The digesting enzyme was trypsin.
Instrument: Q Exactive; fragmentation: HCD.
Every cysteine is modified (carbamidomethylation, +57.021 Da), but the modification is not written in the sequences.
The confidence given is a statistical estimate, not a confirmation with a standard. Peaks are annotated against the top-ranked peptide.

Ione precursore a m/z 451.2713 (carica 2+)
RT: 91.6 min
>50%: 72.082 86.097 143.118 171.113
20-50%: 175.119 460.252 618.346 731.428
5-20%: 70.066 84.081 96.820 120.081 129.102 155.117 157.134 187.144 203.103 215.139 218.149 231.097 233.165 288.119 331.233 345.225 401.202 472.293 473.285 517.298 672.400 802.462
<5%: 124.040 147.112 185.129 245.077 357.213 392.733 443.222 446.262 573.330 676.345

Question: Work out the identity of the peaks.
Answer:
72.08 → immonium V
86.10 → immonium L/I
143.12 → a2
171.11 → b2
731.43 → y7
618.35 → y6
802.46 → y8
517.30 → y5
129.10 → y1-18
401.20 → LTAD internal
218.15 → y2
215.14 → LT internal
331.23 → y3
288.12 → TAD internal
187.14 → LT-28 internal
157.13 → AL-28 internal
84.08 → immonium K-17
357.21 → y7-18^2
446.26 → y4
147.11 → y1
392.73 → y8-18^2
185.13 → AL internal

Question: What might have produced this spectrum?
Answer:
* VALTADIAK	0.99

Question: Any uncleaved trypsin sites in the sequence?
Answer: Missed sites: 0.